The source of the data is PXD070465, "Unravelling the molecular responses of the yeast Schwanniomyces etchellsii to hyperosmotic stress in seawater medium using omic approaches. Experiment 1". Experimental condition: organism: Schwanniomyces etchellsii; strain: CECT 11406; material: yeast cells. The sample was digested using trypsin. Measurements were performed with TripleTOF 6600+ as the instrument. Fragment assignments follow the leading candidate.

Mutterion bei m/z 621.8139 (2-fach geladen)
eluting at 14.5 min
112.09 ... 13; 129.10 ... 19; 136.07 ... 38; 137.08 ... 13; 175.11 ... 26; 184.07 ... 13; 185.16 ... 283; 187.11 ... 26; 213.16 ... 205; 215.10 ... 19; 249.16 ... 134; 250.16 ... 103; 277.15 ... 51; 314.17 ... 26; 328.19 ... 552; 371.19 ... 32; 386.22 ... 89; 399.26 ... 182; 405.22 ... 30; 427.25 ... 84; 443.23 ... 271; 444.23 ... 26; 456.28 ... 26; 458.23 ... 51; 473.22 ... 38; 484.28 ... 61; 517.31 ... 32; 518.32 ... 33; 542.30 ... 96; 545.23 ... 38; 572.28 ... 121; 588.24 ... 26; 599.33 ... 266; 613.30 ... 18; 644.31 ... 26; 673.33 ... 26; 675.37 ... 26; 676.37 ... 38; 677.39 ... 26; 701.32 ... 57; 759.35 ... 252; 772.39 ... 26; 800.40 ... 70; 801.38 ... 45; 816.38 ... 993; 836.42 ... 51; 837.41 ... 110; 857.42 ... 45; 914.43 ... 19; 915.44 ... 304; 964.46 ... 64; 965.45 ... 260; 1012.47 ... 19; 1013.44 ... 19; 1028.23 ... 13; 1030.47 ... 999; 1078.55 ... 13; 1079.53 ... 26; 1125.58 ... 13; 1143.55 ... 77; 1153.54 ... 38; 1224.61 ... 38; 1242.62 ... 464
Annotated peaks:
| m/z | ion |
|---|---|
| 386.22 | y4 |
| 443.23 | y5 +G |
| 542.30 | y6 +V |
| 599.33 | y7 +G |
| 759.35 | y8 +C(+57.02) |
| 816.38 | y9 +G |
| 915.44 | y10 +V |
| 458.23 | y10^2+ |
| 1030.47 | y11 +D |
| 1143.55 | y12 +L |
| 572.28 | y12^2+ |
| 213.16 | b2 +VL |
| 328.19 | b3 +D |
| 427.25 | b4 +V |
| 484.28 | b5 +G |
| 644.31 | b6 +C(+57.02) |
| 701.32 | b7 +G |
| 800.40 | b8 +V |
| 857.42 | b9 +G |
| 914.43 | b10 +G |
| 1012.47 | y11-18 |
| 1013.44 | y11-17 |
| 185.16 | a2 |
| 399.26 | a4 |
| 456.28 | a5 |
| 613.30 | parent-17^2+ |
| 1242.62 | parent |
| 112.09 | imm R-17 |
Interpretation: VLDVGC(+57.02)GVGGPGR
P(correct): 99%
Mods: carbamidomethylation on C6; Error: -4.3 ppm; Measured neutral mass: 1241.613 Da; Stretches of unproven order: P11-R13